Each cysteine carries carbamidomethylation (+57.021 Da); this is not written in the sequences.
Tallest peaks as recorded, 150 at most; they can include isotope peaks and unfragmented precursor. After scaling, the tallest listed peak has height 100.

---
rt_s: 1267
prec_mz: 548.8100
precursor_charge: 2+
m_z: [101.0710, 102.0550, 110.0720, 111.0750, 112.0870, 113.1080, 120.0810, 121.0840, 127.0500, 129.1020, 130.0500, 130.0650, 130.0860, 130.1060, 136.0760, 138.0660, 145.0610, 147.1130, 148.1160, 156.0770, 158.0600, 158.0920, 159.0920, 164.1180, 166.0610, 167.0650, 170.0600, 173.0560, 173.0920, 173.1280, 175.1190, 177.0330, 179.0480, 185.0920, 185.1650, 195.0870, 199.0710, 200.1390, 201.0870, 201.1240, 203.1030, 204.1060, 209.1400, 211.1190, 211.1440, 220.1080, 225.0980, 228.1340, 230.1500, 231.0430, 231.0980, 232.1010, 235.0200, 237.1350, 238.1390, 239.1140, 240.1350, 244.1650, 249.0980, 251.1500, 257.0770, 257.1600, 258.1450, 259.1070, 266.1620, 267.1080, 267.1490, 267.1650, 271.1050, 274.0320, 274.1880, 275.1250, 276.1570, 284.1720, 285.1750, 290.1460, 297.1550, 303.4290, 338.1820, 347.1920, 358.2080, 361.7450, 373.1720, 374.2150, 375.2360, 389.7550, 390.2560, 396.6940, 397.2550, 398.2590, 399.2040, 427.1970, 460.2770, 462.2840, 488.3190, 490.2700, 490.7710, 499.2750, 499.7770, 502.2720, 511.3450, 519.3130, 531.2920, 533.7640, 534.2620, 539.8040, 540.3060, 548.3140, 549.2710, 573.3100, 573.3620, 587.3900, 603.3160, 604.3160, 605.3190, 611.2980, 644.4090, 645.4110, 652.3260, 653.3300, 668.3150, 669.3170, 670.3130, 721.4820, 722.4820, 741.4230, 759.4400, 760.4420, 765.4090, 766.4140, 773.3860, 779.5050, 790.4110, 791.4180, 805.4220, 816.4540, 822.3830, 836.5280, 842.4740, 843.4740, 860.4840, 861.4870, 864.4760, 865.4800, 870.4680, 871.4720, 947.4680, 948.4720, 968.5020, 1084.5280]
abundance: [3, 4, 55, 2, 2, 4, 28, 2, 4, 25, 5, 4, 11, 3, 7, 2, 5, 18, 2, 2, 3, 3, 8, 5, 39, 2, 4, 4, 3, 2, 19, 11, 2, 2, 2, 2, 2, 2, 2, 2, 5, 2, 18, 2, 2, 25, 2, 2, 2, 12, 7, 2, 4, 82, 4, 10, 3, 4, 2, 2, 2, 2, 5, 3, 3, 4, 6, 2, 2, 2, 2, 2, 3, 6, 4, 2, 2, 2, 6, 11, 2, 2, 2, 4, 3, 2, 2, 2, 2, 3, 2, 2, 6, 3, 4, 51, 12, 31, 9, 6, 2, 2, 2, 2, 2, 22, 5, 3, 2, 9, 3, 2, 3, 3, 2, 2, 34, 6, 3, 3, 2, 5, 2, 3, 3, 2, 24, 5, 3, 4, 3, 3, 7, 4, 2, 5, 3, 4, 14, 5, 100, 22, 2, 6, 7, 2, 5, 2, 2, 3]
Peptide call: VHTDGVLTVR (prob. 99%)
Modified residues: none
Chemical formula: C47H81N15O15
Calculated monoisotopic mass: 1095.6037 Da
Precursor error: +1.6 ppm
Matched intensity: 53%
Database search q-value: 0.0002
Neutral mass: 1095.605 Da
Annotation: 110.0720 -> immonium H, 111.0750 -> immonium H 13C, 112.0870 -> immonium R-17, 145.0610 -> DG-28 internal, 158.0920 -> y1-17, 173.0560 -> DG internal, 173.1280 -> TV-28 internal, 175.1190 -> y1, 201.1240 -> TV internal, 209.1400 -> a2, 211.1190 -> HT-28 internal, 237.1350 -> b2, 238.1390 -> b2 13C, 239.1140 -> HT internal, 257.1600 -> y2-17, 274.1880 -> y2, 338.1820 -> b3, 358.2080 -> y3-17, 373.1720 -> TDGV internal, 375.2360 -> y3, 488.3190 -> y4, 490.2700 -> y9-18^2, 490.7710 -> y9-18^2 13C, 499.2750 -> y9^2, 499.7770 -> y9^2 13C, 539.8040 -> parent-18^2, 540.3060 -> parent-18^2 13C, 587.3900 -> y5, 644.4090 -> y6, 645.4110 -> y6 13C, 741.4230 -> y7-18, 759.4400 -> y7, 760.4420 -> y7 13C, 805.4220 -> b8-18, 842.4740 -> y8-18, 843.4740 -> y8-18 13C, 860.4840 -> y8, 861.4870 -> y8 13C

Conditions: Protease: trypsin. The data come from Q Exactive HF-X.